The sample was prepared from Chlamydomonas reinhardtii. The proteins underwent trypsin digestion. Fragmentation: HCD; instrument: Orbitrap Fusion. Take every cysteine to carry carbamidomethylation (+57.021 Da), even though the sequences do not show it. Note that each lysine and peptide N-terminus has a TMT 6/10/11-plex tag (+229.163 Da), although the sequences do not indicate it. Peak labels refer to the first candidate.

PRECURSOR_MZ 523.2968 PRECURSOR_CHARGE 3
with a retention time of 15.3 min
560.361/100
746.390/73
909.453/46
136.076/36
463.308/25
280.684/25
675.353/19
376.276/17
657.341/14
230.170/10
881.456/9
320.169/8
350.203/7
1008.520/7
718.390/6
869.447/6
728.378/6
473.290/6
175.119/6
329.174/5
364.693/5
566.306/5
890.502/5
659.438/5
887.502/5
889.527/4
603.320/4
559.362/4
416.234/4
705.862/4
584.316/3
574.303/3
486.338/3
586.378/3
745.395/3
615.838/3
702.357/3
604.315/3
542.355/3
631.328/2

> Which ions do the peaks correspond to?
376.276 y1
463.308 y2
560.361 y3
280.684 y3++
416.234 b2
574.303 b4
675.353 b5
746.390 b6
909.453 b7
1008.520 b8
542.355 y3-H2O
657.341 b5-H2O
728.378 b6-H2O
718.390 a6
881.456 a7
136.076 imm(Y)
230.170 tag ion

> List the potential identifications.
ADGTTAYVPSK (99%)

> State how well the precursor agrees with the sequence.
theoretical_mz=523.2959; error=+1.7 ppm.

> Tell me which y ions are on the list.
y1, y2 and y3.

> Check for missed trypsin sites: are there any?
It has none.